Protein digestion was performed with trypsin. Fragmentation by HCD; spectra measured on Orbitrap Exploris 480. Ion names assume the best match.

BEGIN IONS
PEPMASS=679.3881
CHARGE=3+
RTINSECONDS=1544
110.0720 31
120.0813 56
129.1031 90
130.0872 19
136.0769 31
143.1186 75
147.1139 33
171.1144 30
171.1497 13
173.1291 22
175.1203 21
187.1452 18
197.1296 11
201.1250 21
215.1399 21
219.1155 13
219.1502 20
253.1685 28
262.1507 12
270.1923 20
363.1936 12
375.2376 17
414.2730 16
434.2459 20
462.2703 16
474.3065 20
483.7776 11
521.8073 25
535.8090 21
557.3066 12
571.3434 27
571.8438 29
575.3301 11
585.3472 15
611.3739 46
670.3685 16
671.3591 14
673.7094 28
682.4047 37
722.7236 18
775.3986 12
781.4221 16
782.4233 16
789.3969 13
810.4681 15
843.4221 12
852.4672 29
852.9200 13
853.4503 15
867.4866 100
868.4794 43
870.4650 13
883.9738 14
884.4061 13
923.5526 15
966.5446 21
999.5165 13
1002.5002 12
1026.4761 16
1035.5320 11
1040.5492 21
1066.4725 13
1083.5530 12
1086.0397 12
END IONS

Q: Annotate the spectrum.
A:
* 175.12 = y1
* 262.15 = y2
* 375.24 = y3
* 474.31 = y4
* 611.37 = y5
* 682.40 = y6
* 810.47 = y7
* 867.49 = y8
* 434.25 = y8++
* 966.54 = y9
* 483.78 = y9++
* 557.31 = y10++
* 883.97 = y16++
* 270.19 = b2
* 923.55 = b8
* 462.27 = b8++
* 535.81 = b9++
* 585.35 = b10++
* 253.17 = b2-NH3
* 673.71 = prec-NH3+++
* 110.07 = H immonium
* 120.08 = F immonium

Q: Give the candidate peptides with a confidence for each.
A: IRPAKLEDFVGQAHVISR
Chance of being right: 99%

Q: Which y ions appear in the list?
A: y1, y2, y3, y4, y5, y6, y7, y8, y9, y10 and y16.

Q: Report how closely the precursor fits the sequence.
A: The m/z should be 679.3848 in theory, so the error is +4.8 ppm.